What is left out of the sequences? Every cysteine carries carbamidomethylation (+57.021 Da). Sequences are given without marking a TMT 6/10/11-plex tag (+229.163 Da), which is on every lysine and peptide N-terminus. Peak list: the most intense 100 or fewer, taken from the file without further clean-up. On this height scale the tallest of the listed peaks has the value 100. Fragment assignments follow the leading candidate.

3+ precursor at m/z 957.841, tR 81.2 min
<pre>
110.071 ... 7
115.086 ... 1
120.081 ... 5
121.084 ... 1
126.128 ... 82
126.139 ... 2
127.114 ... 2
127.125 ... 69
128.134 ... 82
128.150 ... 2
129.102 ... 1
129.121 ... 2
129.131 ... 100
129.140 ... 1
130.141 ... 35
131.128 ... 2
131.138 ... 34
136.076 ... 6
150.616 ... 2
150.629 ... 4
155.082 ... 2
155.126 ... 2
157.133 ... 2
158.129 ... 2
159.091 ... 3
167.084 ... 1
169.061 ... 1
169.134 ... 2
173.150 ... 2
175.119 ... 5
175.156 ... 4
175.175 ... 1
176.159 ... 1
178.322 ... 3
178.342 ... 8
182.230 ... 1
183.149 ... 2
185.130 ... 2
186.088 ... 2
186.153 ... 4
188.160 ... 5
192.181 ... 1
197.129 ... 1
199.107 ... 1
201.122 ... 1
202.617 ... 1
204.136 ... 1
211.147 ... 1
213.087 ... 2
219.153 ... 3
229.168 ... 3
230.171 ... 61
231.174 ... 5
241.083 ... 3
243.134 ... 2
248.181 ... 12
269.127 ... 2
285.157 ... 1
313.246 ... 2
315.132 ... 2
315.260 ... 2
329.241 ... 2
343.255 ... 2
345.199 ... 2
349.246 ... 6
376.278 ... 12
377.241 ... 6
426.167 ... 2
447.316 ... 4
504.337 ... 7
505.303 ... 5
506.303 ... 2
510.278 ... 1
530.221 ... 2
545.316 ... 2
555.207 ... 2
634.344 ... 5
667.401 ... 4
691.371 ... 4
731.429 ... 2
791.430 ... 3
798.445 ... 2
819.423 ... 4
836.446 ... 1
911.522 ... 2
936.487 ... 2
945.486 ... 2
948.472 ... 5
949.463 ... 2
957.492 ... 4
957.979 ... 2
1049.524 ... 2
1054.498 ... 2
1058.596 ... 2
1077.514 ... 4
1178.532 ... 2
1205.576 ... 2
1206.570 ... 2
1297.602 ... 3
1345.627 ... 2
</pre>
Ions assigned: 120.081 Imm-F, 121.084 Imm-F isotope, 126.128 reporter ion, 127.125 reporter ion, 128.134 reporter ion, 129.131 reporter ion, 129.140 reporter ion, 130.141 reporter ion, 131.138 reporter ion, 136.076 Imm-Y, 230.171 tag ion, 231.174 tag ion isotope, 315.132 int. QEG, 349.246 a1, 376.278 y1, 377.241 b1, 447.316 y2, 504.337 y3, 505.303 b2, 506.303 b2 isotope, 634.344 b3, 667.401 y4, 691.371 b4, 791.430 a5, 798.445 y5, 819.423 b5, 911.522 y6, 936.487 b14-H2O(2+), 945.486 b14(2+), 948.472 b6, 1049.524 a7, 1077.514 b7, 1345.627 b9-NH3
Interpretation: FQEGQEEERLALETALMYGAK (99%)
Modified residues: only the fixed ones | Chemical formula: C121[13C]8H205N29[15N]2O40S | Calculated mass: 2870.4890 Da | Explained intensity: 78% | Cleavages seen: 14 of 20

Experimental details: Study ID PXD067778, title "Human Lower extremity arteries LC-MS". Sample species: Homo sapiens. The sample: material: lower extremity artery. Enzyme: trypsin. Instrument used: TripleTOF 5600. Fragmentation used: HCD.